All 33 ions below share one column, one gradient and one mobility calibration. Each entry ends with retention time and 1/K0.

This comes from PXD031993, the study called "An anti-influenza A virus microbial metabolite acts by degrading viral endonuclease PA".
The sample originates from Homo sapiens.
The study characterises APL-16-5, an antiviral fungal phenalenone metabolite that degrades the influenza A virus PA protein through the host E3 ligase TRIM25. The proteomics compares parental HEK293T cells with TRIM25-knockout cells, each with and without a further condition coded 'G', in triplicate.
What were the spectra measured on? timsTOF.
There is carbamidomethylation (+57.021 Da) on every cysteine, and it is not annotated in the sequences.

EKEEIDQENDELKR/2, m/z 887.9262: 9.7 min, 1/K0 1.078
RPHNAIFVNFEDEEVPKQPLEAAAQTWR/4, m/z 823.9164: 60.6 min, 1/K0 0.921
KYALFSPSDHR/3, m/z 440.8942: 20.1 min, 1/K0 0.760
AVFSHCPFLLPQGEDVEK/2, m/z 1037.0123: 54.4 min, 1/K0 1.218
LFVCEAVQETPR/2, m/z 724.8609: 41.3 min, 1/K0 1.012
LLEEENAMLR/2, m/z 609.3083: 37.8 min, 1/K0 0.932
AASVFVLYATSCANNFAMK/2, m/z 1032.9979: 76.4 min, 1/K0 1.194
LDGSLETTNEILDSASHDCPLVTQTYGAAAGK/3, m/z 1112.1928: 68.1 min, 1/K0 1.139
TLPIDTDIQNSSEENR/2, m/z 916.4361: 37.6 min, 1/K0 1.110
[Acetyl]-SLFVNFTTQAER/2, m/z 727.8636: 59.5 min, 1/K0 1.023
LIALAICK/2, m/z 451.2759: 45.5 min, 1/K0 0.800
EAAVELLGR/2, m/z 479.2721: 36.6 min, 1/K0 0.810
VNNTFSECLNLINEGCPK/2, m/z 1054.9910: 57.6 min, 1/K0 1.218
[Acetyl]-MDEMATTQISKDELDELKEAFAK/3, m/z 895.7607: 79.9 min, 1/K0 1.123
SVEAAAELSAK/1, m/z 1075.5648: 19.7 min, 1/K0 1.164
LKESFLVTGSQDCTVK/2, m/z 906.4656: 33.4 min, 1/K0 1.136
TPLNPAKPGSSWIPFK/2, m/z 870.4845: 54.2 min, 1/K0 1.123
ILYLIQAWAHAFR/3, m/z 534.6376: 83.5 min, 1/K0 0.872
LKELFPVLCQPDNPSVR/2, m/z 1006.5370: 57.0 min, 1/K0 1.184
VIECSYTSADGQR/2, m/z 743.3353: 15.1 min, 1/K0 0.994
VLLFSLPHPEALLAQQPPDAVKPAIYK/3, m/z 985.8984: 77.8 min, 1/K0 1.115
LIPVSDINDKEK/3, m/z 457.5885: 25.0 min, 1/K0 0.765
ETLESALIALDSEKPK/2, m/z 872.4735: 61.4 min, 1/K0 1.212
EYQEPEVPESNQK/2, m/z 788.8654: 18.5 min, 1/K0 1.029
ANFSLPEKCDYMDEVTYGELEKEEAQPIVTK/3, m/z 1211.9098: 62.0 min, 1/K0 1.161
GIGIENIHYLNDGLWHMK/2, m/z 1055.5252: 63.7 min, 1/K0 1.259
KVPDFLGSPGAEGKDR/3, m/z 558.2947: 27.4 min, 1/K0 0.855
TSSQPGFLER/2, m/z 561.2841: 24.8 min, 1/K0 0.873
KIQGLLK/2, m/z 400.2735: 15.5 min, 1/K0 0.775
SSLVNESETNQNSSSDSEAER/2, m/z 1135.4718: 13.8 min, 1/K0 1.181
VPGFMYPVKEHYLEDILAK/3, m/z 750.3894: 67.0 min, 1/K0 0.951
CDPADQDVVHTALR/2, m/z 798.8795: 27.2 min, 1/K0 1.078
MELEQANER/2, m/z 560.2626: 13.9 min, 1/K0 0.879